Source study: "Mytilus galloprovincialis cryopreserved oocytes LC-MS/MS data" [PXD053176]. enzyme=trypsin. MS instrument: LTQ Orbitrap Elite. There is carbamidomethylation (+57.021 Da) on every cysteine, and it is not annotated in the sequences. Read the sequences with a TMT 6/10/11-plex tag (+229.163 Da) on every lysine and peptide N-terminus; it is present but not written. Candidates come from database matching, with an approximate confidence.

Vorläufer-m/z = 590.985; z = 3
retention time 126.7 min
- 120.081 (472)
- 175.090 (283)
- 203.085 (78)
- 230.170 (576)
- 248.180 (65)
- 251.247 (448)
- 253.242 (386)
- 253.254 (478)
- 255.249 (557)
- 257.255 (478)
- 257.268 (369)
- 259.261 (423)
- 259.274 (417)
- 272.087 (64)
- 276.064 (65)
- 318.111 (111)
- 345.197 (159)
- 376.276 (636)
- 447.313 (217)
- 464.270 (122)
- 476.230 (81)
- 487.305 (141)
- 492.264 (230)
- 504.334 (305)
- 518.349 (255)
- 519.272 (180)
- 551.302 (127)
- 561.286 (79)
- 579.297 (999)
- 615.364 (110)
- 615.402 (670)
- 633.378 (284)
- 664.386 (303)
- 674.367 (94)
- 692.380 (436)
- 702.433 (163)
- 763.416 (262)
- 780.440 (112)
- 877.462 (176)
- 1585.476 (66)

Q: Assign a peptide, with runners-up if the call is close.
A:
- DFSIANNFEQK (prob. 99%)

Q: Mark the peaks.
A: 120.081 (imm. F); 230.170 (tag ion); 345.197 (b1); 376.276 (y1); 464.270 (a2); 487.305 (y2-NH3); 492.264 (b2); 504.334 (y2); 551.302 (a3); 561.286 (b3-H2O); 579.297 (b3); 615.364 (y3-H2O); 633.378 (y3); 664.386 (a4); 674.367 (b4-H2O); 692.380 (b4); 763.416 (b5); 780.440 (y4); 877.462 (b6)

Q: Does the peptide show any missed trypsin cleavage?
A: No site was missed.

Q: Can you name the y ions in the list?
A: y1, y2, y3 and y4.